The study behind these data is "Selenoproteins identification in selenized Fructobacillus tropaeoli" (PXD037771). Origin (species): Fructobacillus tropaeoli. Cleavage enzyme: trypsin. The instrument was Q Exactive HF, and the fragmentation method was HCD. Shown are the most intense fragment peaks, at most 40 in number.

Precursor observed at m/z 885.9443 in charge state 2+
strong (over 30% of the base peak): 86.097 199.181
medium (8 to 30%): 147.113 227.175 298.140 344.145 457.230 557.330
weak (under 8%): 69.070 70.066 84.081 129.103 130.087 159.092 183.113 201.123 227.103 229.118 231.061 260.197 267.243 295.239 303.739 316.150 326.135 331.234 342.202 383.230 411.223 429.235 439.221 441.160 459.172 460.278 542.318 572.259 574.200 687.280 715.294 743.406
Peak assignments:
mz,ion
70.066,immonium P
84.081,immonium K-NH3
86.097,immonium L/I
129.103,y1-H2O
130.087,y1-NH3
147.113,y1
159.092,immonium W
199.181,a2
201.123,internal-ID-CO
227.103,internal-PE
227.175,b2
229.118,internal-ID
231.061,internal-DD
260.197,y2
298.140,internal-PEA
331.234,y3
342.202,b3
344.145,internal-IDD
411.223,internal-PEAI
429.235,a4
439.221,b4-H2O
457.230,b4
459.172,internal-DDLD
460.278,y4
557.330,y5
743.406,y6
Sequences that fit:
1. LIDDLDDLDWPEAIK, 0.99
Molecular formula: C80H123N17O28; Precursor error: +1.0 ppm; Explained intensity: 93%; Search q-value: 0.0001; Species: Fructobacillus tropaeoli; Residues whose order the peaks leave open: L5-D9